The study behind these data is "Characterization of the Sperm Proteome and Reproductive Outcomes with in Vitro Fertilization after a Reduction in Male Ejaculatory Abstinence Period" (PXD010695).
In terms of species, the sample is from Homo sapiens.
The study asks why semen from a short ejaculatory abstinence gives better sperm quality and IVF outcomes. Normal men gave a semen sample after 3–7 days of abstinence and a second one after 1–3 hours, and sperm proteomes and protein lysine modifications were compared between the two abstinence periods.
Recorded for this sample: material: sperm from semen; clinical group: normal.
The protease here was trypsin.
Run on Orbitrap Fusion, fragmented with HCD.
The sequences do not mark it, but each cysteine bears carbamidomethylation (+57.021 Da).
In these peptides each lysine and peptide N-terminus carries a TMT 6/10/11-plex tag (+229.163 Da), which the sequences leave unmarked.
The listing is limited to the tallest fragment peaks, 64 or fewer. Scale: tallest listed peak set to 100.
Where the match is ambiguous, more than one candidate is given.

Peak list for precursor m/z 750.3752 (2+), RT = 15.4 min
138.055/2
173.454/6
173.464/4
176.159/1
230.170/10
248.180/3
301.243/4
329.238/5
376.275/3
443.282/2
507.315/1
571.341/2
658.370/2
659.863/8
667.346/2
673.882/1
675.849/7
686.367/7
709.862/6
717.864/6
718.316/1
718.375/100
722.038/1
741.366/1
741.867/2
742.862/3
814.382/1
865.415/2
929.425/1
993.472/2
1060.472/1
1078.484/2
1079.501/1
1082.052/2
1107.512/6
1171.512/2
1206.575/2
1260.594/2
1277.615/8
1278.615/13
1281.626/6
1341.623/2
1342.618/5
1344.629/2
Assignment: VNQDM[Oxidation]CMK
Match confidence: 0.90
Modified residues: oxidation on M5 | Molecular formula: C55[13C]8H108N14[15N]2O19S3 | Intensity explained: 62% | Cleavages seen: 7 of 7 | Species: Homo sapiens | Observed mass: 1498.736 Da
Fragment ions:
precursor-CH4SO++: 718.375
whole tag: 230.170
b4: 686.367
y7-CH4SO: 1107.512
b1: 329.238
a1: 301.243
y1: 376.275
a4: 658.370
y7: 1171.512
b2: 443.282
y3: 667.346
precursor-NH3++: 741.867
b3: 571.341
y5-CH4SO: 865.415
y6-CH4SO: 993.472
y4: 814.382
y2: 507.315
precursor-H2O++: 741.366
b7-CH4SO: 1060.472